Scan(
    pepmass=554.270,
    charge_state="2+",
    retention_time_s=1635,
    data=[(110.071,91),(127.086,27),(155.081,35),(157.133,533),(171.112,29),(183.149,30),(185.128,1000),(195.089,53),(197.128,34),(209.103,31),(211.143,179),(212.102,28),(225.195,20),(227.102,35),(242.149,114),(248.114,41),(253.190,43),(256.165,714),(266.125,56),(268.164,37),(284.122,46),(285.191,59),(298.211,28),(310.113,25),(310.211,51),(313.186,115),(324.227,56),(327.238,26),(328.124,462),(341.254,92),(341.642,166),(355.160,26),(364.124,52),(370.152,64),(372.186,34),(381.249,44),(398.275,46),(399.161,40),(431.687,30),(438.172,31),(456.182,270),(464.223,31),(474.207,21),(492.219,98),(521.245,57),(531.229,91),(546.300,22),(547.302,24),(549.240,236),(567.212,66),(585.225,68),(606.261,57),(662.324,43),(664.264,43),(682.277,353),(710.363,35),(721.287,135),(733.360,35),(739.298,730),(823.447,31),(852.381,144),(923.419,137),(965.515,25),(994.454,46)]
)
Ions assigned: y(3) at 328.12; y(4) at 399.16; y(5) at 456.18; y(6) at 585.23; y(7) at 682.28; y(7) 2+ at 341.64; y(8) at 739.30; y(8) 2+ at 370.15; y(9) at 852.38; y(10) at 923.42; y(11) at 994.45; b(2) at 185.13; b(3) at 256.17; y(3)-H2O at 310.11; y(5)-H2O at 438.17; y(6)-H2O at 567.21; y(7)-H2O at 664.26; y(8)-H2O at 721.29; a(2) at 157.13; internal-GP-CO at 127.09; internal-GP at 155.08; internal-LG at 171.11; internal-HG at 195.09; internal-AH at 209.10; internal-PE at 227.10; internal-ALG at 242.15; internal-GAH at 266.13; internal-LGP at 268.16; internal-GPE at 284.12; internal-AALG at 313.19; internal-PEGA at 355.16; internal-PEGAH at 492.22; internal-PEGAHG at 549.24; Imm-H at 110.07
Assignment: LAALGPEGAHGD [90%]
PTMs: none
Elemental formula: C47H74N14O17
Calculated monoisotopic mass: 1106.5356 Da
Explained intensity: 82%
Protein match: Receptor-type tyrosine-protein phosphatase-like N (PTPRN, Q16849)
Species: Homo sapiens
Measured neutral mass: 1106.525 Da
Residues whose order the peaks leave open: H10-D12

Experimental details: Organism(s): Homo sapiens. Fragmentation = HCD.